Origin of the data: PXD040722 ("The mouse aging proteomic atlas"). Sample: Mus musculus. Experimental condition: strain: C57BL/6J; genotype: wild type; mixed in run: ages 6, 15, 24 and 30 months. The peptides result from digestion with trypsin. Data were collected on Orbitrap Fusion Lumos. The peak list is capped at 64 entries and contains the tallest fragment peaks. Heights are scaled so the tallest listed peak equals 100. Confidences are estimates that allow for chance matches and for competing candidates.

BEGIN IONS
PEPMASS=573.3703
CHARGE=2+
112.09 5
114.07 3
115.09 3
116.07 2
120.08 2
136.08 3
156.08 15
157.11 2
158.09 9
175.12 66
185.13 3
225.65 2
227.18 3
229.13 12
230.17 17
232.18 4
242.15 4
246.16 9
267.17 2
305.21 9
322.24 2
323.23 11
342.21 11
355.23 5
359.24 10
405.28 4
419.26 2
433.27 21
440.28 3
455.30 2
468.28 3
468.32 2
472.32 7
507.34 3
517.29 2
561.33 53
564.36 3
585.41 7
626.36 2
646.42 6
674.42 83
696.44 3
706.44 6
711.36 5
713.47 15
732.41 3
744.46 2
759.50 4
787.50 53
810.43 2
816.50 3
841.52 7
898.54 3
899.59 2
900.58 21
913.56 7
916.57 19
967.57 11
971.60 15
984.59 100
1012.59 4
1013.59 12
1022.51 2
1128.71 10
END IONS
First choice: [+304.2071]-QQLILAR
ID confidence: near certain, 99%
Mass error: +0.7 ppm; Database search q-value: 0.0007; Protein: 26S proteasome non-ATPase regulatory subunit 8 (Psmd8, Q9CX56); Species: Mus musculus; Observed mass: 1144.726 Da; Order not shown by the fragments: none
Assigned peaks: b3+ at 674.42 | y1+ at 175.12 | b2+ at 561.33 | b4+ at 787.50 | b1+ at 433.27 | b5+ at 900.58 | y6+ at 713.47 | y2-NH3+ at 229.13 | y3-NH3+ at 342.21 | y3+ at 359.24 | intact tag at 305.21 | y1-NH3+ at 158.09 | y2+ at 246.16 | y4+ at 472.32 | y5+ at 585.41 | a3+ at 646.42 | imm R-NH3 at 112.09 | internal QLI at 355.23 | a4+ at 759.50 | a1+ at 405.28 | internal QL at 242.15 | precursor-H2O++ at 564.36 | y6-NH3+ at 696.44 | internal LA at 185.13 | internal LI at 227.18 | y4-NH3+ at 455.30 | y1-H2O+ at 157.11 | internal QLIL at 468.32